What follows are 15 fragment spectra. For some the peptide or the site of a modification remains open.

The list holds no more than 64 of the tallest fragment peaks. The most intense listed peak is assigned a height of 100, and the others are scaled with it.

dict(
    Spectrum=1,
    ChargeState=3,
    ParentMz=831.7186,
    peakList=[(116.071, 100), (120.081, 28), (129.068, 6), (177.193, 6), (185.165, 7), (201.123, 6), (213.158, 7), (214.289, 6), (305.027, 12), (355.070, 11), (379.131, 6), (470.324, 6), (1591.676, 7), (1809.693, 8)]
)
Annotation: y4-NH3^2 = 201.123
Putative peptide: QQNTANNGEIVVAM[Oxidation]TEDDEATVK
Confidence: 0.60

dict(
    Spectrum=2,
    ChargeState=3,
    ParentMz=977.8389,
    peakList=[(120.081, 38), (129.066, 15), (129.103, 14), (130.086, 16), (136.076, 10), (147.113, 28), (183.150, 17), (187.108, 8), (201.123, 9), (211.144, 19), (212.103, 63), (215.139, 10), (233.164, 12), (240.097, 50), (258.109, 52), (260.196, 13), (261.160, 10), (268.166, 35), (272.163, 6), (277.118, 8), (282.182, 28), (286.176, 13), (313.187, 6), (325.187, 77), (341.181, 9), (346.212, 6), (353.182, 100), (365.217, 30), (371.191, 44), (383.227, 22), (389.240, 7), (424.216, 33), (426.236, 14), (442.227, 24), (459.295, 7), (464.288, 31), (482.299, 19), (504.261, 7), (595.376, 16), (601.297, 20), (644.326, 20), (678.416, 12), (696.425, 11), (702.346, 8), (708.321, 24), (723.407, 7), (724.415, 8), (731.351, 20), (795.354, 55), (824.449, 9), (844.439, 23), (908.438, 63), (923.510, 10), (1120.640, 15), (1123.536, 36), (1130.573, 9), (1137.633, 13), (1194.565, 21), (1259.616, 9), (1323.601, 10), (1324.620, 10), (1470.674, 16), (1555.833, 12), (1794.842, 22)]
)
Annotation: y1 = 147.113, y2 = 260.196, y3 = 389.240, y4 = 504.261, y6 = 708.321, y7 = 795.354, y8 = 908.438, y10 = 1123.536, y11 = 1194.565, y12 = 1323.601, y13 = 1470.674, y16 = 1794.842, b2 = 258.109, b3 = 371.191, b4 = 442.227, b7 = 723.407, b8 = 824.449, b9 = 923.510, b11 = 1137.633, y1-H2O = 129.103, y1-NH3 = 130.086, y6-CH4SO = 644.326, y7-CH4SO = 731.351, y8-CH4SO = 844.439, y11-CH4SO = 1130.573, y12-CH4SO = 1259.616, b2-H2O = 240.097, b3-H2O = 353.182, b4-H2O = 424.216, b11-NH3 = 1120.640, internal PL-CO = 183.150, internal TV = 201.123, internal PL = 211.144, internal PN = 212.103, internal IT = 215.139, internal LF-CO = 233.164, internal LF = 261.160, internal LAT-H2O = 268.166, internal FE = 277.118, internal LAP = 282.182, internal LAT = 286.176, internal QLA = 313.187, internal PNL = 325.187, internal PLAT = 383.227, internal ITPN = 426.236, internal PLATV = 482.299, internal PLATVI = 595.376, internal PNLFE = 601.297, immonium F = 120.081
Putative peptide: EQLAPLATVITPNLFEASQLSGM[Oxidation]DELK
Confidence: 0.99
Modified residues: oxidation on M23
Mass error: +0.1 ppm
Bond coverage: 18 of 26
Protein: Pyridoxine kinase (pdxK, P39610)
Organism: Bacillus subtilis
Stretches of unproven order: E1-Q2, P5-A7, I10-T11, P12-L14, S18-Q19, G22-M23

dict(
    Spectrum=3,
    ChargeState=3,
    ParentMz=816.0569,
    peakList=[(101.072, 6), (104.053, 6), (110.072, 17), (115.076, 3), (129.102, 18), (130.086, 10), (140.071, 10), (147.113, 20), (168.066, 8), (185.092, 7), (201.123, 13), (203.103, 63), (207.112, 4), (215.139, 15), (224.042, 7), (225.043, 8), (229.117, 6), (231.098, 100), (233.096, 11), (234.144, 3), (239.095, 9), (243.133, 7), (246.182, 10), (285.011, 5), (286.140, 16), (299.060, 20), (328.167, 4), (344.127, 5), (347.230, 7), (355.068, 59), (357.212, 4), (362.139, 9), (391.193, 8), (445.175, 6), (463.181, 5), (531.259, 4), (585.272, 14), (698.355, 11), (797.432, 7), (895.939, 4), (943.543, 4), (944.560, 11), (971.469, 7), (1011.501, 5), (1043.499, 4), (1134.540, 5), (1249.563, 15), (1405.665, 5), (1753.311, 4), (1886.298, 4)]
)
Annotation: y1 = 147.113, y2 = 246.182, y3 = 347.230, b2 = 231.098, b3 = 362.139, b4 = 463.181, y1-H2O = 129.102, y1-NH3 = 130.086, y9-NH3 = 1043.499, b3-H2O = 344.127, b4-H2O = 445.175, a2 = 203.103, internal TV = 201.123, internal TL = 215.139, internal MT = 233.096, immonium Q = 101.072, immonium M = 104.053, immonium H = 110.072
Putative peptide: TEMTLLM[Oxidation]VHAQDHLM[Oxidation]NAMTVK
Confidence: 0.55
Runners-up: TEMTLLMVHAQDHLM[Oxidation]NAM[Oxidation]TVK (0.20); TEMTLLM[Oxidation]VHAQDHLMNAM[Oxidation]TVK (0.15)
These differ only in where the modification sits.
Protein: Lichenan-specific phosphotransferase enzyme IIA component (licA, P46319)
Organism: Bacillus subtilis

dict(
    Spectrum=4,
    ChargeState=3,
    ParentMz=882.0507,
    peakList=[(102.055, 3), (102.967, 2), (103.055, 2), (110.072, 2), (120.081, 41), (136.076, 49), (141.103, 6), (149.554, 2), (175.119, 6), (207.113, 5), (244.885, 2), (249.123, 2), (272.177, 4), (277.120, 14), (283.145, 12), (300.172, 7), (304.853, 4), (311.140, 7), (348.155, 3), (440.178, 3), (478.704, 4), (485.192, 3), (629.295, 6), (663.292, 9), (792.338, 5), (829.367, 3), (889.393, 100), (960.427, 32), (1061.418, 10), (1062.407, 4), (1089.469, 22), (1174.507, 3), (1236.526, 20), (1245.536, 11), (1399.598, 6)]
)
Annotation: y1 = 175.119, y5 = 663.292, y6 = 792.338, y7 = 889.393, y8 = 960.427, y9 = 1089.469, y10 = 1236.526, y11 = 1399.598, b2 = 300.172, b5 = 629.295, b8 = 1061.418, b9 = 1174.507, b10 = 1245.536, a2 = 272.177, internal FE-CO = 249.123, internal FE = 277.120, internal YF-CO = 283.145, internal YF = 311.140, internal FEA = 348.155, internal YFE = 440.178, immonium E = 102.055, immonium F = 120.081, immonium Y = 136.076
Putative peptide: IWEEAEC[+71.0371]EIAYFEAPEEETER
Confidence: 0.90
Protein: Surfactin synthase subunit 1 (srfAA, P27206)
Organism: Bacillus subtilis

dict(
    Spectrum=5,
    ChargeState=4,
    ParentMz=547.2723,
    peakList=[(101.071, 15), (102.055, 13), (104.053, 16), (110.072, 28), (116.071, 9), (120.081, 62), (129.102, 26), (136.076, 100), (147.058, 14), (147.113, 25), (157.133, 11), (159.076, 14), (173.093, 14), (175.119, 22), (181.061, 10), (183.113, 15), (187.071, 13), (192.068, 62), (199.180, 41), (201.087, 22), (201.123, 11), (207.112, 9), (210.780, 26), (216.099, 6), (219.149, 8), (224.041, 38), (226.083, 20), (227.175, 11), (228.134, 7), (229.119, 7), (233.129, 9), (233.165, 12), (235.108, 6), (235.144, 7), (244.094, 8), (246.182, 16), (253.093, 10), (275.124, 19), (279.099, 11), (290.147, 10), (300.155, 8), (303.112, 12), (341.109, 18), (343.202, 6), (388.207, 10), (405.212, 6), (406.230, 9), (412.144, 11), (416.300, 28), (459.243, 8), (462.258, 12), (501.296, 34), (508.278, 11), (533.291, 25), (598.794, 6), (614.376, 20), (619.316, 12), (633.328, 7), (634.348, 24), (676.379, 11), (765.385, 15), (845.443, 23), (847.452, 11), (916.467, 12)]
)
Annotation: y1 = 147.113, y2 = 246.182, y4 = 462.258, y5 = 533.291, y6 = 634.348, y7 = 765.385, b2 = 275.124, b3 = 388.207, b4 = 501.296, b5 = 614.376, b7 = 916.467, b8^2 = 508.278, y1-H2O = 129.102, immonium Q = 101.071, immonium E = 102.055, immonium M = 104.053, immonium H = 110.072, immonium Y = 136.076
Putative peptide: HHLIIC[+71.0371]QVYDQMTASEVK
Confidence: 0.90
Protein: Uncharacterized protein YabN (yabN, P37556)
Organism: Bacillus subtilis

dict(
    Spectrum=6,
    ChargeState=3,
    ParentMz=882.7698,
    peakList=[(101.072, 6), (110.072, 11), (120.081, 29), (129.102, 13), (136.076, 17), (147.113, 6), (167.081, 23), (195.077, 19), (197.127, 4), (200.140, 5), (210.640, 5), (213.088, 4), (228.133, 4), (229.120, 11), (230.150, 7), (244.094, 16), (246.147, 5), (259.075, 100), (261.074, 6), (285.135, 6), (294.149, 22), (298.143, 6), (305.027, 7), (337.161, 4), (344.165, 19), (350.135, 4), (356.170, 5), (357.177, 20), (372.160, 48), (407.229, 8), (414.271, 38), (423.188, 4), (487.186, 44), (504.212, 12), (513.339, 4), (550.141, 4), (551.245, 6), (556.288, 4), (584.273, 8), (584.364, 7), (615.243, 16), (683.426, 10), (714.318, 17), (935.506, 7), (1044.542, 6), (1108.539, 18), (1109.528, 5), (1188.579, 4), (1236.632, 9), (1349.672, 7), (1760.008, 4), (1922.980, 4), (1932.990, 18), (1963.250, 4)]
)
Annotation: y1 = 147.113, y2 = 294.149, y3 = 407.229, y9 = 1108.539, y10 = 1236.632, y16 = 1932.990, b2 = 259.075, b3 = 372.160, b4 = 487.186, b5 = 615.243, b6 = 714.318, y1-H2O = 129.102, y2-CH4SO = 230.150, y9-CH4SO = 1044.542, b2-CH4SO = 195.077, b4-CH4SO = 423.188, b5-CH4SO = 551.245, a3 = 344.165, internal QV-CO = 200.140, internal PD = 213.088, internal QV = 228.133, internal LD = 229.120, internal DQ = 244.094, internal FH = 285.135, internal AFH = 356.170, internal LDQ = 357.177, internal M[Oxidation]LDQ = 504.212, immonium Q = 101.072, immonium H = 110.072, immonium F = 120.081
Putative peptide: [Gln->pyro-Glu]-QM[Oxidation]LDQVLDAFHIKPDFDLNIM[Oxidation]K
Confidence: 0.90
Modified residues: cyclisation to pyroglutamate on the N-terminus, oxidation on M2 and oxidation on M21
Mass error: +0.2 ppm
Bond coverage: 10 of 21
Protein: UDP-N-acetylglucosamine 2-epimerase (mnaA, P39131)
Organism: Bacillus subtilis
Stretches of unproven order: Q1-M2, L7-I12, P14-N19

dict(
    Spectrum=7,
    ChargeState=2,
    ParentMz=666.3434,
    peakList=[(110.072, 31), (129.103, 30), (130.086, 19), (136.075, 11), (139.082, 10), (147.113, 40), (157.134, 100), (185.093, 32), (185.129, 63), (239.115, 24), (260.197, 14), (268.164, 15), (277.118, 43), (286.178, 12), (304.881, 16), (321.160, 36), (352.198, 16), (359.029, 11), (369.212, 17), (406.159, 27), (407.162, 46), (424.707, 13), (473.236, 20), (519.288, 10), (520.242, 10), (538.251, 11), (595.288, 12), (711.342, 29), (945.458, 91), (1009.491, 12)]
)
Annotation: y1 = 147.113, y2 = 321.160, y6 = 711.342, y7^2 = 424.707, y8 = 945.458, y8^2 = 473.236, b2 = 185.129, b3 = 286.178, y1-H2O = 129.103, y1-NH3 = 130.086, b3-H2O = 268.164, b4-H2O = 369.212, a2 = 157.134, immonium H = 110.072, immonium Y = 136.075
Putative peptide: ALTTPHGLGYC[+71.0371]K
Confidence: 0.90
Protein: Phenolic acid decarboxylase (bsdC, P94405)
Organism: Bacillus subtilis

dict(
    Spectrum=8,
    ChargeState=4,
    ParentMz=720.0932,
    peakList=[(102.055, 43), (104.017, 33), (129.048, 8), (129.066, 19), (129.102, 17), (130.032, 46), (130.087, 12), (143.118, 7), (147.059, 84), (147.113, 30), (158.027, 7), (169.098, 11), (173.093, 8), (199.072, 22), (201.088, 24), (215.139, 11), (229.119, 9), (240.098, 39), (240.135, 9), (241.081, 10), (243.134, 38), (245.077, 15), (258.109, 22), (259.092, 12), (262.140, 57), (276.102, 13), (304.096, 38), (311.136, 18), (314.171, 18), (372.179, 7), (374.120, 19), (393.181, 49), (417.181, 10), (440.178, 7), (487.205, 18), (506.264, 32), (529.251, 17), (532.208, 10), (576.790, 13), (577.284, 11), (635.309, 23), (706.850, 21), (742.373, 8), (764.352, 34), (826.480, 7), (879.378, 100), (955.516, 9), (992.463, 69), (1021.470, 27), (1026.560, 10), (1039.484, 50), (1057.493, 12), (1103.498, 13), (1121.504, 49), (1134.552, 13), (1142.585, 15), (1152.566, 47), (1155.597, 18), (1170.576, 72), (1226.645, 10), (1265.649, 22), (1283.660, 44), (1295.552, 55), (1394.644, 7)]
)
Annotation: y1 = 147.113, y2 = 262.140, y3 = 393.181, y4 = 506.264, y5 = 635.309, y6 = 764.352, y7 = 879.378, y8 = 992.463, y9 = 1121.504, y10 = 1295.552, b2 = 258.109, b9 = 1057.493, b9^2 = 529.251, b10 = 1170.576, b11 = 1283.660, b12^2 = 706.850, b13^2 = 742.373, y1-H2O = 129.102, y1-NH3 = 130.087, y9-H2O = 1103.498, b2-H2O = 240.098, b2-NH3 = 241.081, b3-H2O = 311.136, b4-H2O = 440.178, b9-H2O = 1039.484, b10-H2O = 1152.566, b10-H2O^2 = 576.790, b10-NH3^2 = 577.284, b11-H2O = 1265.649, a1 = 102.055, a10 = 1142.585, internal AE-CO = 173.093, internal AE = 201.088, internal EL-CO = 215.139, internal LD = 229.119, internal EL = 243.134, internal DE = 245.077, internal EE = 259.092, internal C[+71.0371]E-CO = 276.102, internal C[+71.0371]E = 304.096, internal IEA = 314.171, internal EEL = 372.179, internal DEE = 374.120, internal C[+71.0371]EL = 417.181, internal ELDE = 487.205, internal C[+71.0371]ELD = 532.208
Putative peptide: EQAEELRNSLIEAVC[+71.0371]ELDEELMDK
Confidence: 0.90
Protein: Elongation factor G (fusA, P80868)
Organism: Bacillus subtilis

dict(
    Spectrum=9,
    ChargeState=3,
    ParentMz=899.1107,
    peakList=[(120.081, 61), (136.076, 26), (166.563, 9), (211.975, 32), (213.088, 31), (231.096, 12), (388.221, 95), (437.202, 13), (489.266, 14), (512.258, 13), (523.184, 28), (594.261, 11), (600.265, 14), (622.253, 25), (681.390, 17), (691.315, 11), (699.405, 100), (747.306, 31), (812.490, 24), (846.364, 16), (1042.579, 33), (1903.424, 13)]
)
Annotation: y4 = 388.221, y5 = 489.266, y7 = 699.405, y8 = 812.490, y10 = 1042.579, b4 = 437.202, b5 = 600.265, b6 = 747.306, b7 = 846.364, y7-H2O = 681.390, internal PD = 213.088, internal TE = 231.096, internal PDYM[Oxidation] = 523.184, internal PDYM[Oxidation]V = 622.253, immonium F = 120.081, immonium Y = 136.076
Putative peptide: [Gln->pyro-Glu]-QLPDYM[Oxidation]VPAYFTEVTEIPLTPSGK
Confidence: 0.90
Modified residues: cyclisation to pyroglutamate on the N-terminus and oxidation on M6
Mass error: -1.3 ppm
Bond coverage: 9 of 23
Protein: Surfactin synthase subunit 1 (srfAA, P27206)
Organism: Bacillus subtilis
Stretches of unproven order: Q1-D4, P8-V14, T15-E16, P18-L19, P21-K24

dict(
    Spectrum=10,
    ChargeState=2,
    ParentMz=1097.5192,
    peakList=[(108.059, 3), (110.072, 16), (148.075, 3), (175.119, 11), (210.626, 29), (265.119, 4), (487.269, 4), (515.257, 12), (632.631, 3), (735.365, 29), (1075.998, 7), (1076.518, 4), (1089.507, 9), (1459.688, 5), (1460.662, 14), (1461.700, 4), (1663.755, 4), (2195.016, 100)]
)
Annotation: y1 = 175.119, y5 = 735.365, b2 = 265.119, b4 = 515.257, b11 = 1459.688, a4 = 487.269, immonium H = 110.072
Putative peptide: TYLHWMENIRDWC[+71.0371]ISR
Confidence: 0.90
Protein: Valine--tRNA ligase (valS, Q05873)
Organism: Bacillus subtilis

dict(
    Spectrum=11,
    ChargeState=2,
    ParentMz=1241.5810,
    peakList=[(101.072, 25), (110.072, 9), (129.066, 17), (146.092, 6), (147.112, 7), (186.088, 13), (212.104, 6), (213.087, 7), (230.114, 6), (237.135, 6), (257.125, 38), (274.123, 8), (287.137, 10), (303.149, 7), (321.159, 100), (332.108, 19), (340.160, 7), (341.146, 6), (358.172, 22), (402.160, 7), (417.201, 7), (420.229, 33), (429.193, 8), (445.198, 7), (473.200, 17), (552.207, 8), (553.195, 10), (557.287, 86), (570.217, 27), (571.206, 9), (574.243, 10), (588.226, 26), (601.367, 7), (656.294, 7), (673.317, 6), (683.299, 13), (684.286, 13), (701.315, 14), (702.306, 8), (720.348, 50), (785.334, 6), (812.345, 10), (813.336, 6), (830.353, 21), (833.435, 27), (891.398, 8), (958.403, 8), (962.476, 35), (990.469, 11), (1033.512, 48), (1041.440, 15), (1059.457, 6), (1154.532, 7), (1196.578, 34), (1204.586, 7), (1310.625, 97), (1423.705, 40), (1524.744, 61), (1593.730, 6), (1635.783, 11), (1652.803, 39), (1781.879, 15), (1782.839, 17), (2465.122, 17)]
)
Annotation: y1 = 147.112, y2 = 321.159, y3 = 420.229, y4 = 557.287, y5 = 720.348, y6 = 833.435, y7 = 962.476, y8 = 1033.512, y9 = 1196.578, y10 = 1310.625, y11 = 1423.705, y12 = 1524.744, y13 = 1652.803, b2 = 129.066, b3 = 257.125, b4 = 358.172, b5 = 473.200, b6 = 588.226, b7 = 701.315, b8 = 830.353, b9 = 958.403, b10 = 1059.457, y2-H2O = 303.149, y13-NH3 = 1635.783, b4-H2O = 340.160, b4-NH3 = 341.146, b6-H2O = 570.217, b6-NH3 = 571.206, b7-H2O = 683.299, b7-NH3 = 684.286, b8-H2O = 812.345, b10-H2O = 1041.440, b11-H2O = 1154.532, a2 = 101.072, a7 = 673.317, internal GQ = 186.088, internal QT-H2O = 212.104, internal QT = 230.114, internal HV = 237.135, internal VC[+71.0371] = 274.123, internal GQT = 287.137, internal TDD = 332.108, internal GQTD = 402.160, internal YHVC[+71.0371] = 574.243, immonium H = 110.072
Putative peptide: AGQTDDLEQTINYAELYHVC[+71.0371]K
Confidence: 0.90
Protein: Dihydroneopterin aldolase (folB, P28823)
Organism: Bacillus subtilis

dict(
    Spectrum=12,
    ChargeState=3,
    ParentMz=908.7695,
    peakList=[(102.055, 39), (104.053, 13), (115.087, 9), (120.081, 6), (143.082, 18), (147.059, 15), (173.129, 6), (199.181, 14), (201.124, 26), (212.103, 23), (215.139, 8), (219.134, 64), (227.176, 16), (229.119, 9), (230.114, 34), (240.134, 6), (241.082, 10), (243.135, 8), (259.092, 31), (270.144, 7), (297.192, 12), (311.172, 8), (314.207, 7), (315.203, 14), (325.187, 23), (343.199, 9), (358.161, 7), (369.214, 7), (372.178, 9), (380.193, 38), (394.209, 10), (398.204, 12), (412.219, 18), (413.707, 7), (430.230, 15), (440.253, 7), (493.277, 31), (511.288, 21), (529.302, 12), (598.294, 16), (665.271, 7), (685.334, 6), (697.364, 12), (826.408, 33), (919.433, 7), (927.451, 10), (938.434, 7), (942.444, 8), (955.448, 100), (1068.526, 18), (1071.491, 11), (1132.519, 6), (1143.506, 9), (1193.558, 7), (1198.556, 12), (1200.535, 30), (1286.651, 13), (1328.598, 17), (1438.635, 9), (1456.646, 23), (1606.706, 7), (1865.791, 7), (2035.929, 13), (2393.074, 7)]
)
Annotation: y2 = 219.134, y11 = 1286.651, b2 = 143.082, b3 = 230.114, b4 = 343.199, b5 = 430.230, b6 = 529.302, b12 = 1193.558, b15 = 1438.635, b20 = 2035.929, b22^2 = 1132.519, b23 = 2393.074, y2-H2O = 201.124, y3-H2O = 314.207, b3-H2O = 212.103, b4-H2O = 325.187, b5-H2O = 412.219, b6-H2O = 511.288, b7-H2O = 685.334, b9-H2O = 919.433, a2 = 115.087, a4 = 315.203, internal EVE = 358.161, internal EEL = 372.178, internal PTRNE = 598.294, internal PTRNEV = 697.364, immonium E = 102.055, immonium M = 104.053, immonium F = 120.081
Putative peptide: AASLSVC[+71.0371]SFGAQGGMPTRNEVEELLS
Confidence: 0.90
Protein: Ribokinase (rbsK, P36945)
Organism: Bacillus subtilis

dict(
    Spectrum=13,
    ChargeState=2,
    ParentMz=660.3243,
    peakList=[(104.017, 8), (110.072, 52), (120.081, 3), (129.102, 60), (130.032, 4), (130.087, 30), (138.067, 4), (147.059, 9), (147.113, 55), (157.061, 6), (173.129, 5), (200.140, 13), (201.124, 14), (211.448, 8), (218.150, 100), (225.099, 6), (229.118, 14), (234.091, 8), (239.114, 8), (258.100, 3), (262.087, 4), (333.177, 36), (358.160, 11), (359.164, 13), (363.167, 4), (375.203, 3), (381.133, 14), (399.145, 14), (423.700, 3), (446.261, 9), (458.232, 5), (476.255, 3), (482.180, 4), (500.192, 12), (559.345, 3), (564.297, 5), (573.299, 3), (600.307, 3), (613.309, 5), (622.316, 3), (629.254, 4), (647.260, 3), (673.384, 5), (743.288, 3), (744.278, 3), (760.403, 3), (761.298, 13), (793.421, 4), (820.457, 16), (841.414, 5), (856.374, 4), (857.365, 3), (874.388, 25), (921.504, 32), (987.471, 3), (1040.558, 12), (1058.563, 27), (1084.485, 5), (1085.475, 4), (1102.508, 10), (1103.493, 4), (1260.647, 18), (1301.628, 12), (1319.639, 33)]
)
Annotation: y1 = 147.113, y2 = 218.150, y3 = 333.177, y4 = 446.261, y5 = 559.345, y6 = 673.384, y7 = 820.457, y8 = 921.504, y9 = 1058.563, y10^2 = 573.299, b2 = 262.087, b3 = 399.145, b4 = 500.192, b5 = 647.260, b6 = 761.298, b7 = 874.388, b8 = 987.471, b9 = 1102.508, y1-H2O = 129.102, y1-NH3 = 130.087, y2-H2O = 200.140, y2-NH3 = 201.124, y9-H2O = 1040.558, y10-H2O^2 = 564.297, b3-H2O = 381.133, b4-H2O = 482.180, b5-H2O = 629.254, b6-H2O = 743.288, b6-NH3 = 744.278, b7-H2O = 856.374, b7-NH3 = 857.365, b9-H2O = 1084.485, b9-NH3 = 1085.475, a1 = 147.059, a2 = 234.091, p = 1319.639, internal SH = 225.099, internal LD = 229.118, internal HT = 239.114, internal TFN = 363.167, internal FNL = 375.203, immonium H = 110.072, immonium F = 120.081
Putative peptide: C[+71.0371]SHTFNLLDAK
Confidence: 0.90
Protein: Glycine--tRNA ligase alpha subunit (glyQ, P54380)
Organism: Bacillus subtilis

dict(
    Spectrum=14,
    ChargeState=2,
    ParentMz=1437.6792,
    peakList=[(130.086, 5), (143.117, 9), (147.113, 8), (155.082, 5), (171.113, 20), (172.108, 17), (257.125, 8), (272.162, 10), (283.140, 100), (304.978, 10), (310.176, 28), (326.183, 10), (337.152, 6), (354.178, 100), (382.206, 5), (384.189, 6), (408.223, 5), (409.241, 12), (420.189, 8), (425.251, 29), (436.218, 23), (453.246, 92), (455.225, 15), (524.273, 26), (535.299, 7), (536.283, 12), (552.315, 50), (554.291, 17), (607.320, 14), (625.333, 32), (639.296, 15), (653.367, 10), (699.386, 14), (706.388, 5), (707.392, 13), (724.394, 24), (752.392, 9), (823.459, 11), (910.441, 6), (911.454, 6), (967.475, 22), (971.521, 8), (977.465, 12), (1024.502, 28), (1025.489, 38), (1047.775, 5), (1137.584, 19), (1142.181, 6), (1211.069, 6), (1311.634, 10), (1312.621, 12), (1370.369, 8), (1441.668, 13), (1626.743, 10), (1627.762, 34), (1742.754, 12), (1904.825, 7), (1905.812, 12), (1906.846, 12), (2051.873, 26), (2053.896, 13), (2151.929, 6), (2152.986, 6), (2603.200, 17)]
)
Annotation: y1 = 147.113, y2 = 310.176, y3 = 409.241, y4 = 524.273, y5 = 639.296, y6 = 752.392, y8 = 910.441, y9 = 967.475, y10 = 1024.502, y11 = 1137.584, y12 = 1311.634, y15 = 1626.743, y17 = 1904.825, y18 = 2051.873, y24 = 2603.200, b2 = 171.113, b3 = 272.162, b6 = 554.291, b7 = 625.333, b8 = 724.394, b9 = 823.459, y1-NH3 = 130.086, b5-H2O = 408.223, b6-H2O = 536.283, b7-H2O = 607.320, b8-H2O = 706.388, a2 = 143.117, internal GQA = 257.125, internal PGQ = 283.140, internal PGQA = 354.178, internal TPGQ = 384.189, internal PGQAV = 453.246, internal PGQAVV = 552.315, y17 isotope = 1905.812
Putative peptide: AVTPGQAVVFYDGEEC[+71.0371]LGGGTIDDVYK
Confidence: 0.90
Protein: tRNA-specific 2-thiouridylase MnmA (mnmA, O35020)
Organism: Bacillus subtilis

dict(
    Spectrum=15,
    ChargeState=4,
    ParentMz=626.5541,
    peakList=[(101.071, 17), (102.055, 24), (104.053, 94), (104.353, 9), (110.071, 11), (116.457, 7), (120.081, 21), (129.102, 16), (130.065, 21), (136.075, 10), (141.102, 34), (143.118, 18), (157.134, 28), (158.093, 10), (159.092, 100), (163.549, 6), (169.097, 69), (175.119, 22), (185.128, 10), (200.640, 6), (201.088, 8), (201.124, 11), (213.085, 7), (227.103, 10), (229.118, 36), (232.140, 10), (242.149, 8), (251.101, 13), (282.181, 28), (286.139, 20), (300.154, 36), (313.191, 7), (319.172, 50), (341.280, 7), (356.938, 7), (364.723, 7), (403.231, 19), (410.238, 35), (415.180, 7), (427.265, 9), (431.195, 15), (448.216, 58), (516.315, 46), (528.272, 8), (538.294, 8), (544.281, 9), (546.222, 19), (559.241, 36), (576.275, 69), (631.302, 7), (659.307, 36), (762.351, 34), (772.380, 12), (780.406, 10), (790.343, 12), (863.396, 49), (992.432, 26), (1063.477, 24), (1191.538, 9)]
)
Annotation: y1 = 175.119, y2 = 232.140, y3 = 319.172, y4 = 448.216, y5 = 576.275, y6 = 762.351, y7 = 863.396, y8 = 992.432, y9 = 1063.477, y10 = 1191.538, b2 = 229.118, b3 = 300.154, b5 = 528.272, b6 = 659.307, b7 = 772.380, y1-NH3 = 158.093, y5-NH3 = 559.241, a2 = 201.124, internal PA-CO = 141.102, internal AL-CO = 157.134, internal PA = 169.097, internal AL = 185.128, internal AE = 201.088, internal LQ = 242.149, internal PAL = 282.181, internal DAV = 286.139, internal PALQ = 410.238, internal DAVE = 415.180, internal AVEM = 431.195, internal PALQQ = 538.294, immonium Q = 101.071, immonium E = 102.055, immonium M = 104.053, immonium W = 159.092
Putative peptide: IDAVEMLMPALQQAETWQESGR
Confidence: 0.99
Modified residues: none
Mass error: -0.4 ppm
Bond coverage: 15 of 21
Protein: Proline--tRNA ligase (proS, O31755)
Organism: Bacillus subtilis
Stretches of unproven order: I1-D2, V4-E5, M8-Q12

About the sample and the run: Taxon: Bacillus subtilis subsp. subtilis str. 168. Protease used: trypsin. Acquisition instrument: Q Exactive.